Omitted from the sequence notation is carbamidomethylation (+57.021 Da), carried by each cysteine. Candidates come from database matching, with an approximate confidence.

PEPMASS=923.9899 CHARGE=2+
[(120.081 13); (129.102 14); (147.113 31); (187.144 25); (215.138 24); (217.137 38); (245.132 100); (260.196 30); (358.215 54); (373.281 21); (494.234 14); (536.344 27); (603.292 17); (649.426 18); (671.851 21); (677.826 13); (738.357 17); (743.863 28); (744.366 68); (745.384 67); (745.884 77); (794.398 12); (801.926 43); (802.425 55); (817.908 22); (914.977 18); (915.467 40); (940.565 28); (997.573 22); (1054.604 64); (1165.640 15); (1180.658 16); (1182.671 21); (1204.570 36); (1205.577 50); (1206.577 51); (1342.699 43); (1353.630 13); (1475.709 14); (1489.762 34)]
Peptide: MLIFCQGGPGHLYLLK
Reliability: secure, 99%
Next best: none found
Chemical formula: C86H135N21O20S2 | Observed mass: 1845.965 Da
Peak assignments:
[(120.081 13) <imm. F>; (129.102 14) <y1-H2O>; (147.113 31) <y1>; (187.144 25) <?>; (215.138 24) <?>; (217.137 38) <a2>; (245.132 100) <b2>; (260.196 30) <y2>; (358.215 54) <b3>; (373.281 21) <y3>; (494.234 14) <?>; (536.344 27) <y4>; (603.292 17) <?>; (649.426 18) <y5>; (671.851 21) <y12++>; (677.826 13) <?>; (738.357 17) <?>; (743.863 28) <?>; (744.366 68) <?>; (745.384 67) <y13++>; (745.884 77) <y13++ 13C>; (794.398 12) <b14++>; (801.926 43) <y14++>; (802.425 55) <y14++ 13C>; (817.908 22) <?>; (914.977 18) <prec-H2O++>; (915.467 40) <prec-NH3++>; (940.565 28) <y8>; (997.573 22) <y9>; (1054.604 64) <y10>; (1165.640 15) <y11-NH3>; (1180.658 16) <?>; (1182.671 21) <y11>; (1204.570 36) <?>; (1205.577 50) <?>; (1206.577 51) <?>; (1342.699 43) <y12>; (1353.630 13) <?>; (1475.709 14) <?>; (1489.762 34) <y13>]

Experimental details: Sample details: run type: standard. Fragmentation was done with HCD. Material: synthetic peptides.